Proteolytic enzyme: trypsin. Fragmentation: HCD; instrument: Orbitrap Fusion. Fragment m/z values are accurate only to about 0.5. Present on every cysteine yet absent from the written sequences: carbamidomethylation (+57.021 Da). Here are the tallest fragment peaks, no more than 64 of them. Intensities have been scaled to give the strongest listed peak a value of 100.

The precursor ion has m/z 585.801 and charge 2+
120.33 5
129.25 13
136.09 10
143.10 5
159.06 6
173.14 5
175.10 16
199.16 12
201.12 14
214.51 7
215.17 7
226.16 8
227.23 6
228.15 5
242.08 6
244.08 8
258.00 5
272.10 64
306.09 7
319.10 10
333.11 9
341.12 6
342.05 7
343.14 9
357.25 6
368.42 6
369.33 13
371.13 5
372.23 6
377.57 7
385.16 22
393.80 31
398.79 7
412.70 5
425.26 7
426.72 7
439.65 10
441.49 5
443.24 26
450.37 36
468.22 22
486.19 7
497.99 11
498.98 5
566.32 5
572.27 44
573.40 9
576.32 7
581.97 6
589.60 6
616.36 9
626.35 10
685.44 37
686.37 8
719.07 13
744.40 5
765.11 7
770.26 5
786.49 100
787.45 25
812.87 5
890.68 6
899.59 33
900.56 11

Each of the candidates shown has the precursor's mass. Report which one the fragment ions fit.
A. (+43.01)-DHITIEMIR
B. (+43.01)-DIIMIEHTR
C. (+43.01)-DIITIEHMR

Option C: (+43.01)-DIITIEHMR.

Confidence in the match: 0.85
Peak assignments: 786.49 (y6), 272.10 (b2), 572.27 (y4), 685.44 (y5), 450.37 (y7²⁺), 899.59 (y7), 393.80 (y6²⁺), 443.24 (y3), 787.45 (y6+i), 468.22 (b4-H2O), 385.16 (b3), 175.10 (y1), 900.56 (y7+i), 497.99 (y8-H2O²⁺), 573.40 (y4+i), 343.14 (y5²⁺), 244.08 (a2), 686.37 (y5+i), 486.19 (b4), 425.26 (y3-H2O), 306.09 (y2), 159.06 (b1), 357.25 (a3)